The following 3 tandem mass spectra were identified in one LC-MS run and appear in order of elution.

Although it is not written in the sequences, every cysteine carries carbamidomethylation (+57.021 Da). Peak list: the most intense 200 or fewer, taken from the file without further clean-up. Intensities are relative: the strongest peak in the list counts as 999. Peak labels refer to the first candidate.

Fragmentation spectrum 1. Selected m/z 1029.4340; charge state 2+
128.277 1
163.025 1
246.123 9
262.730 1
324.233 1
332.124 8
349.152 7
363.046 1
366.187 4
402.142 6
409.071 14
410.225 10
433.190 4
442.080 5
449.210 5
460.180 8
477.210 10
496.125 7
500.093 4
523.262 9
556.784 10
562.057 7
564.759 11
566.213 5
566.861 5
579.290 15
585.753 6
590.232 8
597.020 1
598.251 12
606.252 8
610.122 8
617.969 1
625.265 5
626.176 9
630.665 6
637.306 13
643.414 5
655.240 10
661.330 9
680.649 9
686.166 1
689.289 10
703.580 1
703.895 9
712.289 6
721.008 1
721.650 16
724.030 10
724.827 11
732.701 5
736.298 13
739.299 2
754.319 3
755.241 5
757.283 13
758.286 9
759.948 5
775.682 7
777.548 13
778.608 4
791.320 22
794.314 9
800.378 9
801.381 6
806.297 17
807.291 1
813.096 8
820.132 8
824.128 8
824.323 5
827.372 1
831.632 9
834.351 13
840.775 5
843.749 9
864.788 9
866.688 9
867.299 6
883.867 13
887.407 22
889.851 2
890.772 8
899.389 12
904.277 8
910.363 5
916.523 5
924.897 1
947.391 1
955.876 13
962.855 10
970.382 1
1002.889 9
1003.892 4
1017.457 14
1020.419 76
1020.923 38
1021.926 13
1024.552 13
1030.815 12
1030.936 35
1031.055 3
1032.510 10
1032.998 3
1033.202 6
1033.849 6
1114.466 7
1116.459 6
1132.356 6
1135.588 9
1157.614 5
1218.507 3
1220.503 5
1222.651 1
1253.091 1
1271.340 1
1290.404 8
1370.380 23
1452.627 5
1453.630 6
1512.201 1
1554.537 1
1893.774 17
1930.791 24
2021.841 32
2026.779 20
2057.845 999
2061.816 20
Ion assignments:
- 523.262: y4
- 637.306: y5
- 887.407: y7
- 1218.507: y10
- 791.320: y13++
- 883.867: y15++
- 349.152: b3
- 477.210: b4
- 606.252: b5
- 332.124: b3-NH3
- 460.180: b4-NH3
- 736.298: b6-NH3
- 910.363: b8-NH3
- 1020.419: parent-H2O++
- 2057.845: parent
- 1020.923: parent-H2O++ iso1
Match: QYGQEFSSDESYNNAYR
Estimated probability: 0.85
Runners-up: none in contention
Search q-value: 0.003
Cleavage: one end was not made by the enzyme

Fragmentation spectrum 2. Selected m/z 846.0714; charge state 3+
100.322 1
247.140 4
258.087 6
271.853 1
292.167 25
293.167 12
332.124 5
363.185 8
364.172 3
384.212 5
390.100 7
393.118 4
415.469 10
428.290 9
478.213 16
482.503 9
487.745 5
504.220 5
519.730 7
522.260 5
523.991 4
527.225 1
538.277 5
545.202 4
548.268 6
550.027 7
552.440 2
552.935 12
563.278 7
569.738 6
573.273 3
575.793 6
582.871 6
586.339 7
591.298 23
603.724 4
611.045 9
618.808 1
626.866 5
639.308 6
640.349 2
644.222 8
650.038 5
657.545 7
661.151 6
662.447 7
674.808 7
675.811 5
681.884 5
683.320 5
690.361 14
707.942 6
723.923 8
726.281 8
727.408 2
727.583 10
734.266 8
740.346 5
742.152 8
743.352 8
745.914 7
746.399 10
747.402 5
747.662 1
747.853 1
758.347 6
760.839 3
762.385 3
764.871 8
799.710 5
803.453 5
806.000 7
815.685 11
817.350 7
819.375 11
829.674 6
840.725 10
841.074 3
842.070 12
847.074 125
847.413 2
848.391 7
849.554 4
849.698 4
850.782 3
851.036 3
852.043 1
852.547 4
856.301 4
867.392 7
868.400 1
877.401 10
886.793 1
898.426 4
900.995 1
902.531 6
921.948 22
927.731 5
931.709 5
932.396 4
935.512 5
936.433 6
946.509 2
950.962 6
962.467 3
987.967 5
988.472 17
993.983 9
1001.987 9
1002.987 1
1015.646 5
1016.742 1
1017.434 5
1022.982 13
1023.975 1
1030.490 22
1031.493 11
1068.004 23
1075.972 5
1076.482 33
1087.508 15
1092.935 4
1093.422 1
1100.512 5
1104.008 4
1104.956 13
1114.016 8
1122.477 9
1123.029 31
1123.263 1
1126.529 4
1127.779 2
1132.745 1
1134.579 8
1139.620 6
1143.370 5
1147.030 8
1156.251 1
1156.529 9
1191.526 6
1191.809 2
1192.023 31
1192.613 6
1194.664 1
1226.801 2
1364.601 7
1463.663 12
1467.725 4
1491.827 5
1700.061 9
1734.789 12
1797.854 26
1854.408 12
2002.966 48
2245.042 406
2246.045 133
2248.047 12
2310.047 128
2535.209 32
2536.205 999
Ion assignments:
- 363.185: y3
- 478.213: y4
- 591.298: y5
- 690.361: y6
- 803.453: y7
- 902.531: y8
- 1463.663: y13
- 2245.042: y20
- 1123.029: y20++
- 292.167: b2
- 639.308: b5
- 740.346: b6
- 487.745: b8++
- 674.808: b11++
- 760.839: b13++
- 867.392: b15++
- 1087.508: b19++
- 1114.016: y20-H2O++
- 2536.205: parent
- 2246.045: y20 iso1
Match: YKPSYTPHVDCGDNVIVIN[Deamidated]SEK
Estimated probability: 0.90
Runners-up: none in contention
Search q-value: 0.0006

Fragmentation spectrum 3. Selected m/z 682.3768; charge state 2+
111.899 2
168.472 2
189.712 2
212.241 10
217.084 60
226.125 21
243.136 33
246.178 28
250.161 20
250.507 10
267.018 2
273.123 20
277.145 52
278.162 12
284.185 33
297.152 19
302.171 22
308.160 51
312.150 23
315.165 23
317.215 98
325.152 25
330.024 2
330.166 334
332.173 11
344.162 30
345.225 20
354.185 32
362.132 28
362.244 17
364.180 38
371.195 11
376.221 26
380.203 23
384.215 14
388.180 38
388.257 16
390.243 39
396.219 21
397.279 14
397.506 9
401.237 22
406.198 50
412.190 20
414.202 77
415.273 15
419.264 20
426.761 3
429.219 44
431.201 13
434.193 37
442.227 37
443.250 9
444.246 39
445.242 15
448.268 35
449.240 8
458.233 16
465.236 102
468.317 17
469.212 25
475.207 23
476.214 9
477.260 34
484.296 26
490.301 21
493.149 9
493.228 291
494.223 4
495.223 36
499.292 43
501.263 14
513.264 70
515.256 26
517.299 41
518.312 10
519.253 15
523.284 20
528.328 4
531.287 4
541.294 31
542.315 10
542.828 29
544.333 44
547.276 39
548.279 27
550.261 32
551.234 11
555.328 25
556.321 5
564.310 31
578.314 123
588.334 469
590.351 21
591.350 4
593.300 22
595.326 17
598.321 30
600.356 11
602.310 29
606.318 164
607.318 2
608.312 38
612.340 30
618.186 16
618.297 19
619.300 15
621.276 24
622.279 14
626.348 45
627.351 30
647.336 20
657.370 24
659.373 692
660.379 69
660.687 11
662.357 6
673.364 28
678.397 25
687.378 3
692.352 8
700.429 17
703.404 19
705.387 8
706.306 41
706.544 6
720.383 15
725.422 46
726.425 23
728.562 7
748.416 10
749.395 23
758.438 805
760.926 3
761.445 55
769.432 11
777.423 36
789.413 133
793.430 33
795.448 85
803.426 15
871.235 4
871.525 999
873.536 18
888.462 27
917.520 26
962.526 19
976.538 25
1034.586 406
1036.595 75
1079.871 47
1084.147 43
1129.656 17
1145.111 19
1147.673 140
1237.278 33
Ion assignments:
- 246.178: y2
- 317.215: y3
- 388.257: y4
- 517.299: y5
- 588.334: y6
- 659.373: y7
- 758.438: y8
- 871.525: y9
- 1034.586: y10
- 1147.673: y11
- 217.084: b2
- 330.166: b3
- 493.228: b4
- 606.318: b5
- 705.387: b6
- 499.292: y5-H2O
- 1129.656: y11-H2O
- 687.378: b6-H2O
- 302.171: a3
- 465.236: a4
- 578.314: a5
- 673.364: parent-H2O++
- 243.136: int EL
- 371.195: int VAAE
- 376.221: int YLV
- 406.198: int ELY
- 607.318: b5 iso1
- 660.379: y7 iso1
Match: SELYLVAAEAAVK
Estimated probability: 0.99
Runners-up: none in contention
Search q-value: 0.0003
Cleavage: one end was not made by the enzyme

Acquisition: The sample derives from Flavobacterium johnsoniae. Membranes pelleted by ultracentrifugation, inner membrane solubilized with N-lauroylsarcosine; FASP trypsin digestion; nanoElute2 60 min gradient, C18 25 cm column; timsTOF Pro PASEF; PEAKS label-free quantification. Cleaved with trypsin. Analysis was carried out on timsTOF Pro.